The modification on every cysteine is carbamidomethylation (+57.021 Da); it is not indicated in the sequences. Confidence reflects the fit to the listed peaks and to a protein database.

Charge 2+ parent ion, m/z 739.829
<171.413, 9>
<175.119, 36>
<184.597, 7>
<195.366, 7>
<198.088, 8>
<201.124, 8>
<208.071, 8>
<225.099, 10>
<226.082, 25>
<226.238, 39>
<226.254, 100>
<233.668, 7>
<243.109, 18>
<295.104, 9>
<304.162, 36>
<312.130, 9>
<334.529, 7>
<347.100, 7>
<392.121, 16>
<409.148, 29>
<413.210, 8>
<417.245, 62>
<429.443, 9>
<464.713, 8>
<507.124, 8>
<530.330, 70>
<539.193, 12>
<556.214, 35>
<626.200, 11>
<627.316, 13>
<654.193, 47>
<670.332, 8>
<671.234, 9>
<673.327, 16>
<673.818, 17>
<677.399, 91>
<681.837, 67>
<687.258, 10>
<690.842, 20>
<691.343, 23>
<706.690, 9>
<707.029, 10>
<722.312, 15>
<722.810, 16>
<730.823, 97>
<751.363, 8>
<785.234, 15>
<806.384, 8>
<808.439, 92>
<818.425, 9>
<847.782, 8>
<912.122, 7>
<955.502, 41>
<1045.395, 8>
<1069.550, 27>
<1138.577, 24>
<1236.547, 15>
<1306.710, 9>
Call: QNS(ph)NFMFLLER
Confidence in the match: near certain
PTMs: phosphorylation on S3
Formula: C62H96N17O21PS
Theoretical neutral mass: 1477.6425 Da
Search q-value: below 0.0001
Precursor neutral mass: 1477.643 Da
Annotation: {"y_1": 175.119, "b_2-H2O": 225.099, "b_2-NH3": 226.082, "b_2": 243.109, "y_2": 304.162, "b_3-H3PO4": 312.130, "y_3": 417.245, "b_4-NH3": 507.124, "y_4": 530.330, "b_5-NH3": 654.193, "y_5": 677.399, "precursor-H3PO4^2": 690.842, "precursor-H3PO4^2 iso1": 691.343, "precursor-H2O^2": 730.823, "b_6-NH3": 785.234, "y_6": 808.439, "y_7": 955.502, "y_8": 1069.550, "y_9-H3PO4": 1138.577, "y_9": 1236.547}

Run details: The sample was obtained from Arabidopsis thaliana. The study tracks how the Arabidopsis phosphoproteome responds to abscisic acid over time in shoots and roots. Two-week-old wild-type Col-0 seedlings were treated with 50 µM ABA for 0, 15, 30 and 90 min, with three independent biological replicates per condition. Sample conditions: strain: Col-0; genotype: wild type; material: shoot; treatment: abscisic acid (ABA); dose: 50 µM; time: 90 min; extract: phosphopeptide enrichment (HAMMOC). The protein sample was treated with trypsin for digestion. Acquired on Q Exactive with HCD.